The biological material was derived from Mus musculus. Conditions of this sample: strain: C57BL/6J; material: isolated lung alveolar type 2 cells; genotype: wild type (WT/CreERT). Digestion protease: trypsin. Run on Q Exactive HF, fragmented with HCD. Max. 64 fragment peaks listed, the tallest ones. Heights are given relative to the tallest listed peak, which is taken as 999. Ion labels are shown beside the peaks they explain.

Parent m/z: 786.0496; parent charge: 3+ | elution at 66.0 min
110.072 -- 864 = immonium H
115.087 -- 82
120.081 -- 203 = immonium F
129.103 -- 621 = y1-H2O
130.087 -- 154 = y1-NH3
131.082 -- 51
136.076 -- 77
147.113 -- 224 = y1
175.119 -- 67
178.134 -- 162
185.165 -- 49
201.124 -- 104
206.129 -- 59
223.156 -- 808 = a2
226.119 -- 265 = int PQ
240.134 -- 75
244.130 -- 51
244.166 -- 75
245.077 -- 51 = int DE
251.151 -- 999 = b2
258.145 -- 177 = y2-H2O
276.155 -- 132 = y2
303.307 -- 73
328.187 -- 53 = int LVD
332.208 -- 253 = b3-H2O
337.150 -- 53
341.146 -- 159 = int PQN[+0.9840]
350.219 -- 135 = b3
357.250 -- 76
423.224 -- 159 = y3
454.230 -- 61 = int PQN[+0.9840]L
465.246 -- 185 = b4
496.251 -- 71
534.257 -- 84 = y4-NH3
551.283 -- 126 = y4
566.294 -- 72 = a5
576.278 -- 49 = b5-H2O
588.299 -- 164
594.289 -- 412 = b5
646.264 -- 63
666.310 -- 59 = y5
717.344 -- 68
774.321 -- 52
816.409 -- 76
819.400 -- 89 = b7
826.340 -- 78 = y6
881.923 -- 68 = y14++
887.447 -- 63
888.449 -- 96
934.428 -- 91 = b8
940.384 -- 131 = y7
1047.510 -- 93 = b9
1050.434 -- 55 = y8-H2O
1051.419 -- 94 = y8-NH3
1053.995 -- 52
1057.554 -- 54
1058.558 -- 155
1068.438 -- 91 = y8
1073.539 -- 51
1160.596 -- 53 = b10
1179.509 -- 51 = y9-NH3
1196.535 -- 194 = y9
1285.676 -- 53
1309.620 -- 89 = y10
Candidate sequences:
#1 HLVDEPQN[+0.9840]LIKQNC[+57.0215]DQFEK, 0.95
PTMs: deamidation on N8 and carbamidomethylation on C14
Calculated monoisotopic mass: 2355.1165 Da
Precursor error: +4.4 ppm
Share of listed intensity explained: 78%
Cleavages seen: 16 of 18
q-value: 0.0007
Protein match: Albumin (ALB, P02769)
Neutral mass: 2355.127 Da
Order taken from the database: H1-L2, P6-Q7